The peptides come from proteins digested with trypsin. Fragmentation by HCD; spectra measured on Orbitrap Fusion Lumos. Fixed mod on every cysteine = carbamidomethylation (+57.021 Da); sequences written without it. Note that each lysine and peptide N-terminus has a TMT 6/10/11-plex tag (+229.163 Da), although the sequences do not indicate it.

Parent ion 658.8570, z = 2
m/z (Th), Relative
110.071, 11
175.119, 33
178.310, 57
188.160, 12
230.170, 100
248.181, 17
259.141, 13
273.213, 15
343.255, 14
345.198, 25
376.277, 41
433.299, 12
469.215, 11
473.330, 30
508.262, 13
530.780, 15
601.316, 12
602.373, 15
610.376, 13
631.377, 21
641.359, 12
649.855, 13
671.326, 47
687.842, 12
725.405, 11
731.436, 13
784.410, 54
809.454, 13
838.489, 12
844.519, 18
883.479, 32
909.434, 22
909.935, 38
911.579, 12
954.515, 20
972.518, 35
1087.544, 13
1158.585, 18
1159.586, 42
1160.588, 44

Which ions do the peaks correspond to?
175.119 = y1; 809.454 = y7; 972.518 = y8; 345.198 = b1; 508.262 = b2; 671.326 = b3; 784.410 = b4; 883.479 = b5; 954.515 = b6; 259.141 = y2-NH3; 649.855 = parent-H2O++; 230.170 = tag ion

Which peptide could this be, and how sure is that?
DYYIVASTR - 0.99

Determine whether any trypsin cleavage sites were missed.
No.